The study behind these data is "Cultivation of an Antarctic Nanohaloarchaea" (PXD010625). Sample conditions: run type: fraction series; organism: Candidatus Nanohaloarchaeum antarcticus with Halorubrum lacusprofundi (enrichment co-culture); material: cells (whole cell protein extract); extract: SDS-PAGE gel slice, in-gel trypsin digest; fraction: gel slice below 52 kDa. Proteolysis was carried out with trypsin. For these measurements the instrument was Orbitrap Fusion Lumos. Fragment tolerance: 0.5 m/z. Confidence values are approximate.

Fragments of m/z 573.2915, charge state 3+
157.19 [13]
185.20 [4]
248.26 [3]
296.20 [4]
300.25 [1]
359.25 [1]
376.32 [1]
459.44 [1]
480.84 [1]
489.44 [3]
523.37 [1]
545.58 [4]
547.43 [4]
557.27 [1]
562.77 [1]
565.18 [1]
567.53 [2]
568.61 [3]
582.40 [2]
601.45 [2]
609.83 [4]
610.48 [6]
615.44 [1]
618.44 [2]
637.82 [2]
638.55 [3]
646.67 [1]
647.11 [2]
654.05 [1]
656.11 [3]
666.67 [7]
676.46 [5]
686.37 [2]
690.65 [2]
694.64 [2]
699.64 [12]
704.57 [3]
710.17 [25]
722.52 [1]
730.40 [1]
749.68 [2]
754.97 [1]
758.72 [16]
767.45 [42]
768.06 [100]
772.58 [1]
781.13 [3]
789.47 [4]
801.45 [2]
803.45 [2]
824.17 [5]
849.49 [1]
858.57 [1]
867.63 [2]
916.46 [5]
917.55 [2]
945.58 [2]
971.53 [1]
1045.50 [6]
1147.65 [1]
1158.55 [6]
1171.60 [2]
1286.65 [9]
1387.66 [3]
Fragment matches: y2 +TK 248.26, y4 +LQ 489.44, y5 +E 618.44, y9²⁺ 545.58, y10²⁺ +E 609.83, y11²⁺ +I 666.67, y12²⁺ +S 710.17, y13²⁺ +D 767.45, y14²⁺ +I 824.17, b2 +AI 185.20, a2 157.19, y13-H2O²⁺ or b7 758.72, precursor-H2O³⁺ 567.53
Best hit: AIDSIEERADELQTK (almost certain)
Modified residues: none
Precursor mass error: -0.2 ppm
Order not shown by the fragments: E7-D10, L12-Q13, T14-K15